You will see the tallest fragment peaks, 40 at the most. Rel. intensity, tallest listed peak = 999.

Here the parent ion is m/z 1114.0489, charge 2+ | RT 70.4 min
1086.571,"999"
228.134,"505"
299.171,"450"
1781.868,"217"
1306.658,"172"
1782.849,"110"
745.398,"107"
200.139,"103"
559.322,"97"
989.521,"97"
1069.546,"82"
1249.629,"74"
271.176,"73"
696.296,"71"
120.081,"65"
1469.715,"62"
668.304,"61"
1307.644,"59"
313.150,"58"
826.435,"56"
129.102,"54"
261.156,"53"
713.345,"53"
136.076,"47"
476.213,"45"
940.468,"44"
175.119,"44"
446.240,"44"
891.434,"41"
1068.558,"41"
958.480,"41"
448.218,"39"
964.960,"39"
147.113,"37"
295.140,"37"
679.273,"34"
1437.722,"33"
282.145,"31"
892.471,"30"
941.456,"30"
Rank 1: NLAFPTNYGYPPFWGQINK
Confidence: 0.50
Could also be: NIAFPTNYGYPPFWGQINK (prob. 0.50)
Measured neutral mass: 2226.083 Da
Identified fragments under the best match: 147.113 -> y1, 261.156 -> y2, 559.322 -> y5, 745.398 -> y6, 892.471 -> y7, 989.521 -> y8, 1086.571 -> y9, 1249.629 -> y10, 1306.658 -> y11, 1469.715 -> y12, 1781.868 -> y15, 891.434 -> y15++, 964.960 -> y16++, 228.134 -> b2, 299.171 -> b3, 446.240 -> b4, 129.102 -> y1-H2O, 1069.546 -> y9-NH3, 282.145 -> b3-NH3, 200.139 -> a2, 271.176 -> a3, 295.140 -> PTN-H2O internal, 313.150 -> PTN internal, 476.213 -> PTNY internal, 696.296 -> PTNYGY internal, 713.345 -> PPFWGQ internal, 120.081 -> imm F, 136.076 -> imm Y

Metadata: The protein sample was treated with trypsin for digestion. Dissociation method: HCD.